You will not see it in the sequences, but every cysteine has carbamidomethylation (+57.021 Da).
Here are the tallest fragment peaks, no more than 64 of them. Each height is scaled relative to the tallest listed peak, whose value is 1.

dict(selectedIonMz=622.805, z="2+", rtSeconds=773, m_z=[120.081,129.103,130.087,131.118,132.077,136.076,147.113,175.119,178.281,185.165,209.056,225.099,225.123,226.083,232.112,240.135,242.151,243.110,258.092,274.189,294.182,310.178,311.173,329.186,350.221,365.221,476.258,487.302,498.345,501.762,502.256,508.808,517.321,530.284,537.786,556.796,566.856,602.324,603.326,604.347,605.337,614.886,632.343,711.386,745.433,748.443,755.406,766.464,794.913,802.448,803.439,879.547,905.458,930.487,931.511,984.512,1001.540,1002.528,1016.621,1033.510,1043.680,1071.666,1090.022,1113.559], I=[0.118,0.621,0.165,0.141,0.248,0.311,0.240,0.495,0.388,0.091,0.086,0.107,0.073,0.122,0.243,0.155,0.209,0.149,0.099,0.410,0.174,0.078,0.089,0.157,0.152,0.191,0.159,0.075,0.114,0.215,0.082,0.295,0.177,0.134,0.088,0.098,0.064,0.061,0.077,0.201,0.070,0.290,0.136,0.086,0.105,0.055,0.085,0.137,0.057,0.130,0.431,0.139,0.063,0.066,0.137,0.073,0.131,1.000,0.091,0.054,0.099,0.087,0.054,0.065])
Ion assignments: 175.119 is y_1 +R; 274.189 is y_2 +V; 632.343 is y_6; 745.433 is y_7 +I; 905.458 is y_8 +C; 1002.528 is y_9 +P; 501.762 is y_9(2+); 243.110 is b_2 +NQ; 984.512 is y_9-H2O; 1113.559 is y_10-NH3; 225.099 is b_2-H2O; 226.083 is b_2-NH3
First choice: NQPCISGVDVR, 99%
Modified residues: only the fixed ones; Monoisotopic mass: 1243.5979 Da; Explained intensity: 27%; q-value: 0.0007; Protein: Leucine-rich repeat-containing protein 34 (Lrrc34, Q9DAM1); Protein's organism: Mus musculus; Measured neutral mass: 1243.595 Da; Order not fixed by the main ion series: N1-Q2, S6-D9

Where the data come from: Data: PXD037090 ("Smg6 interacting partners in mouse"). The sample was sourced from Mus musculus. Protease for the digest: trypsin. Instrument used: LTQ Orbitrap Elite. Fragmentation used: HCD.